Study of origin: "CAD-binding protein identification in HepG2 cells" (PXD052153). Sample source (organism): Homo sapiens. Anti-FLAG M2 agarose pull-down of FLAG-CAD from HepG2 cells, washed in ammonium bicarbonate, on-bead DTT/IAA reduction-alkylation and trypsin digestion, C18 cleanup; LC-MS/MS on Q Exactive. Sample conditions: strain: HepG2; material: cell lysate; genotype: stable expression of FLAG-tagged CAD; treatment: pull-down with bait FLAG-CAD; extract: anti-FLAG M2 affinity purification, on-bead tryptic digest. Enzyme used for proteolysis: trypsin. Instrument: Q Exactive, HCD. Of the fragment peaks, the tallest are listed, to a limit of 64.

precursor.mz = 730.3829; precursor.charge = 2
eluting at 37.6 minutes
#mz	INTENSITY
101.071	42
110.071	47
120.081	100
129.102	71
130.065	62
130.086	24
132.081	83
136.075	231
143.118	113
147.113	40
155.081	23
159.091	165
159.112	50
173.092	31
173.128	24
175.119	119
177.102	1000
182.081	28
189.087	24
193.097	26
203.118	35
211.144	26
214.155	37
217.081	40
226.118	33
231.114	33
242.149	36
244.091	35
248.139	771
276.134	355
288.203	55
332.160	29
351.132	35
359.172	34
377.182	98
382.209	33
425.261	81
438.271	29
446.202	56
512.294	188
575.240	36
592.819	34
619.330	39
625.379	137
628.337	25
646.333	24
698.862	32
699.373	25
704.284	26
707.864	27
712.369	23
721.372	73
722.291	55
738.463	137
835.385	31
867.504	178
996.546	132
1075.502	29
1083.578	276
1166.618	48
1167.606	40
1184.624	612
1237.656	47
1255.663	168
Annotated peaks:
m/z 175.12: y1
m/z 288.20: y2
m/z 425.26: y3
m/z 512.29: y4
m/z 625.38: y5
m/z 738.46: y6
m/z 867.50: y7
m/z 996.55: y8
m/z 1083.58: y9
m/z 1184.62: y10
m/z 592.82: y10(2+)
m/z 1255.66: y11
m/z 628.34: y11(2+)
m/z 276.13: b2
m/z 377.18: b3
m/z 835.39: b7
m/z 1166.62: y10-H2O
m/z 1167.61: y10-NH3
m/z 1237.66: y11-H2O
m/z 619.33: y11-H2O(2+)
m/z 359.17: b3-H2O
m/z 446.20: b4-H2O
m/z 575.24: b5-H2O
m/z 704.28: b6-H2O
m/z 177.10: a1
m/z 248.14: a2
m/z 721.37: precursor-H2O(2+)
m/z 155.08: internal AT-H2O
m/z 173.09: internal AT
m/z 189.09: internal TS
m/z 217.08: internal SE
m/z 110.07: imm(H)
m/z 120.08: imm(F)
Best match: (cam)-FATSEELLSHLR [0.75] or something else [0.25]
Neutral mass: 1458.751 Da